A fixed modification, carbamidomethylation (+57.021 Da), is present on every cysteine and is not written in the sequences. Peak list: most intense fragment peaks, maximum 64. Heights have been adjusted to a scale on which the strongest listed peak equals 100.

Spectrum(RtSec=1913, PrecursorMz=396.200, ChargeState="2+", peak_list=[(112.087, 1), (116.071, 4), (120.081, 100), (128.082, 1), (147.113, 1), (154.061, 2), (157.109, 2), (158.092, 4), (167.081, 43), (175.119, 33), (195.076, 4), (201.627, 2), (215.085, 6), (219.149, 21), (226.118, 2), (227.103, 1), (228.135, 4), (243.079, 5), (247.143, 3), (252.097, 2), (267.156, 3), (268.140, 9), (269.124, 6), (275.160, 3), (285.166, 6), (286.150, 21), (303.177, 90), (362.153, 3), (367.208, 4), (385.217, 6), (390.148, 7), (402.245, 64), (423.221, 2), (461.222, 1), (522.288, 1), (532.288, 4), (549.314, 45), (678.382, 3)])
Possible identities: {"(pyro)-QMFVQR": "fairly confident, 90%"}
Modifications: cyclisation to pyroglutamate on the N-terminus
Formula: C35H54N10O9S
Calculated monoisotopic mass: 790.3796 Da
Explained intensity: 83%
Backbone bonds with an ion: 4 of 5
Measured neutral mass: 790.385 Da
Matched peaks:
  112.087 imm. R-NH3
  120.081 imm. F
  157.109 y1-H2O
  158.092 y1-NH3
  175.119 y1
  215.085 a2
  219.149 int FV-CO
  228.135 int VQ
  243.079 b2
  247.143 int FV
  275.160 y4++
  285.166 y2-H2O
  286.150 y2-NH3
  303.177 y2
  362.153 a3
  385.217 y3-NH3
  390.148 b3
  402.245 y3
  532.288 y4-NH3
  549.314 y4

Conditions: The sample material stems from Homo sapiens. Proteolysis was carried out with trypsin. Fragmentation type: HCD.